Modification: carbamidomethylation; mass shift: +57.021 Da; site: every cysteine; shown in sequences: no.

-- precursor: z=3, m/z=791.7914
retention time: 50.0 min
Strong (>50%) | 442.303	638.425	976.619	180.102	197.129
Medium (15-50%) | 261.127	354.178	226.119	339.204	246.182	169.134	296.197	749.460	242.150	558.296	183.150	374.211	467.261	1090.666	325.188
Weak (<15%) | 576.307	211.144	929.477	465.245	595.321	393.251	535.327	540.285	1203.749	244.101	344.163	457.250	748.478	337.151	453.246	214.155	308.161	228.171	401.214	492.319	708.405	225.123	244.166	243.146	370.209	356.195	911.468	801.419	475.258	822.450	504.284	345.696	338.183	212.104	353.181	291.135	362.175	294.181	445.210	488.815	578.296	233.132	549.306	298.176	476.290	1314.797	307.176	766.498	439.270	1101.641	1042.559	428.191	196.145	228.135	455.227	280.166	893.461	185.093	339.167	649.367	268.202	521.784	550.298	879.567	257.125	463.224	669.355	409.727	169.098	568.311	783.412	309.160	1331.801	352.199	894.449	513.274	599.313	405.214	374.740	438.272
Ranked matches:
* IM[+15.9949]LTTPQQIQLNPLQPVPVVK - 99%
Molecular formula: C108H185N27O30S
Monoisotopic mass: 2372.3501 Da
Precursor error: +0.9 ppm
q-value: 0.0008
Precursor neutral mass: 2372.352 Da
Order taken from the database: I1-M2, P6-Q7, L14-Q15, P16-V17, P18-V19, V20-K21
Matched peaks:
b2-64	197.13
y2-18	228.17
a2	233.13
y2	246.18
b2	261.13
int. PVP	294.18
int. VPV	296.20
int. LNP	325.19
int. PLQ	339.20
int. M[+15.9949]LT-18	344.16
int. PQQ	354.18
int. QLN	356.20
int. M[+15.9949]LT	362.18
int. QQI	370.21
b3	374.21
int. PVPV	393.25
int. LNPL	438.27
y4	442.30
int. QLNP	453.25
int. TPQQ	455.23
b4-18	457.25
int. M[+15.9949]LTT	463.22
int. PQQI	467.26
b4	475.26
y9^2	488.82
int. PVPVV	492.32
int. PLQPV	535.33
b5-18	558.30
b5	576.31
int. PQQIQ	595.32
y6	638.43
int. PQQIQL	708.41
y7-17	749.46
b7-18	783.41
b7	801.42
y8	879.57
b8-18	911.47
b8	929.48
y9	976.62
b9	1042.56
y10	1090.67
y11	1203.75
y12	1331.80

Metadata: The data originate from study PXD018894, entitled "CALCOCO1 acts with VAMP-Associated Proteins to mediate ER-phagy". The sample is from Homo sapiens. Experimental condition: strain: Flp-In T-REx HEK293; material: cell lysate; genotype: stable expression of EGFP-CALCOCO1; treatment: bait: EGFP-CALCOCO1; extract: GFP immunoprecipitate. Enzyme: trypsin. Fragmentation: HCD; instrument: Q Exactive.